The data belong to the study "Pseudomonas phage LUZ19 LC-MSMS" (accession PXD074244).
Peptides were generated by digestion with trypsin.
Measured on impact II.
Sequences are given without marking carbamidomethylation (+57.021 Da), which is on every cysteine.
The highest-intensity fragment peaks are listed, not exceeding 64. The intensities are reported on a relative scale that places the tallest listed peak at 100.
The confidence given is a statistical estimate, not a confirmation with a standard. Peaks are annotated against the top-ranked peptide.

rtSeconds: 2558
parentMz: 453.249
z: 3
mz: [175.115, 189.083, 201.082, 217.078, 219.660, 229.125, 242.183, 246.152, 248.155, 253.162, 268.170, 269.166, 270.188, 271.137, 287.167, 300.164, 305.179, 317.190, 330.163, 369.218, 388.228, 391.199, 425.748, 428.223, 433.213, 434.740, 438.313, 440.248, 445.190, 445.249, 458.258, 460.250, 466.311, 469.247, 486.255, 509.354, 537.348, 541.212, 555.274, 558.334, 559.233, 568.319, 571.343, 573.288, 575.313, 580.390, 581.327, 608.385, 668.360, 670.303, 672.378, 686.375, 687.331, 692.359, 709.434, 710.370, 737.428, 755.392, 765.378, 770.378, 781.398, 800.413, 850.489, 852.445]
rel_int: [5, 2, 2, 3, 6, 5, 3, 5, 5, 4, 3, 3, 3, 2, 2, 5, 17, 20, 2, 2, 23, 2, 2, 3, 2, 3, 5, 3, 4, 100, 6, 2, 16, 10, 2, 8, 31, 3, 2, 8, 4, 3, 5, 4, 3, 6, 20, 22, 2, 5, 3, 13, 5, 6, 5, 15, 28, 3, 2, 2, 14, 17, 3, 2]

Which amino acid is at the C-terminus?
Arginine (R)

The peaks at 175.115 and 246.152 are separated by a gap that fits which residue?
With a residue mass of 71.037, alanine (A) matches the gap of 71.037.

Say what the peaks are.
175.12 → y1
246.15 → y2
317.19 → y3
388.23 → y4
445.25 → y5
558.33 → y6
672.38 → y7
242.18 → b2
458.26 → b4
571.34 → b5
686.38 → b6
800.41 → b7
229.13 → y2-NH3
300.16 → y3-NH3
428.22 → y5-NH3
770.38 → y8-NH3
440.25 → b4-H2O
668.36 → b6-H2O
271.14 → GAAA internal
330.16 → TDL internal
445.19 → TDLD internal

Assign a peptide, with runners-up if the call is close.
LKTDLDNLGAAAR [secure]

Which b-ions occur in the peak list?
b2, b4, b5, b6 and b7.

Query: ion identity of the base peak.
The peak at m/z 445.249 is the ion y5, which here means the last 5 residues (GAAAR), charge 1+.